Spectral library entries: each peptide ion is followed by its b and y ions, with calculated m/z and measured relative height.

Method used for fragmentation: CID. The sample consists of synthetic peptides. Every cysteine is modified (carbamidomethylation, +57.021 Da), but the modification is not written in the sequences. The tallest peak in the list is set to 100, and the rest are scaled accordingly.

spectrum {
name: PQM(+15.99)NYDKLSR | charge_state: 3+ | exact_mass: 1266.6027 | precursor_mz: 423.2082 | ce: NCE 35
175.12(8.0) (y1)
188.12(2.0) (y3(2+))
226.12(34.0) (b2)
252.17(35.0) (y4(2+))
262.15(36.0) (y2)
309.68(7.0) (y5(2+))
373.15(8.0) (b3)
375.24(100.0) (y3)
391.21(11.0) (y6(2+))
447.19(1.0) (b7(2+))
448.24(7.0) (y7(2+))
487.20(26.0) (b4)
503.33(41.0) (y4)
521.75(77.0) (y8(2+))
547.25(3.0) (b9(2+))
585.78(71.0) (y9(2+))
618.36(19.0) (y5)
650.26(8.0) (b5)
765.29(28.0) (b6)
781.42(2.0) (y6)
893.38(1.0) (b7)
895.46(2.0) (y7)
}

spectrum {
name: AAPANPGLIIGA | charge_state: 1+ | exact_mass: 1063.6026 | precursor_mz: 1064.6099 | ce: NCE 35
425.21(3.0) (b5)
522.27(3.0) (b6)
640.40(78.0) (y7)
692.37(29.0) (b8)
754.45(10.0) (y8)
805.46(76.0) (b9)
918.54(97.0) (b10)
922.54(100.0) (y10)
975.56(45.0) (b11)
}

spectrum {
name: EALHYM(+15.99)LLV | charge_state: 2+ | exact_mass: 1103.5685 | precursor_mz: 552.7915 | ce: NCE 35
231.17(4.0) (y2)
344.25(1.0) (y3)
437.71(10.0) (b7(2+))
494.25(100.0) (b8(2+))
761.33(3.0) (b6)
874.41(16.0) (b7)
987.50(9.0) (b8)
}